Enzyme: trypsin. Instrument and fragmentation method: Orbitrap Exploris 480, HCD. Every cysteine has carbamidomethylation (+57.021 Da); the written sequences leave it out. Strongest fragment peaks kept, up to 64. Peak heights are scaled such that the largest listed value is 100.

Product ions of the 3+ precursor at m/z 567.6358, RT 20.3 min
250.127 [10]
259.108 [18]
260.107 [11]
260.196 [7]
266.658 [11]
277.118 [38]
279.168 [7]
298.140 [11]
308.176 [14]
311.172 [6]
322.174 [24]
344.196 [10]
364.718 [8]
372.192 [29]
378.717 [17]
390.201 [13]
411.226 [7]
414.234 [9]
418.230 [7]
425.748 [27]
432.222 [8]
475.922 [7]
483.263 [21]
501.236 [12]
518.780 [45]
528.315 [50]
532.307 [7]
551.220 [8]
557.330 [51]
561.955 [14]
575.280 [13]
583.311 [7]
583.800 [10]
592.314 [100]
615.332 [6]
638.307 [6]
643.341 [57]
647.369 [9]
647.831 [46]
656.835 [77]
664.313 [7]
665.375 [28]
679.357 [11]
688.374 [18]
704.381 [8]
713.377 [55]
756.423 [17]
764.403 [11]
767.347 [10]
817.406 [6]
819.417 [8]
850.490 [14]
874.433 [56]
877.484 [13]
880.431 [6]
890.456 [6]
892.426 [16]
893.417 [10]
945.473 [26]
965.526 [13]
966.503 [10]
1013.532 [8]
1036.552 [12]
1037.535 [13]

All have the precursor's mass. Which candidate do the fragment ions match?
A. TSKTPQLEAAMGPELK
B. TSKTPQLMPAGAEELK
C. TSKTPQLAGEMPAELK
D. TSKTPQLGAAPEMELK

C. Matched b and y ions stand at 8 for A, 9 for B, 15 for C and 9 for D.

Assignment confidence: 99%
Labelled peaks:
260.20  y2
557.33  y5
279.17  y5++
688.37  y6
817.41  y7
874.43  y8
945.47  y9
418.23  b4
643.34  b6
322.17  b6++
756.42  b7
378.72  b7++
414.23  b8++
1013.53  b10
656.84  b13++
647.83  b13-H2O++
561.96  parent-NH3+++
298.14  internal PAE
411.23  internal PAEL
Another precursor seems to contribute: EFLEFADGKHPNVAK (3+, m/z 567.96): b2 277.12, b3 390.20, y5 528.32, y6 665.38, y8 850.49, y10 1036.55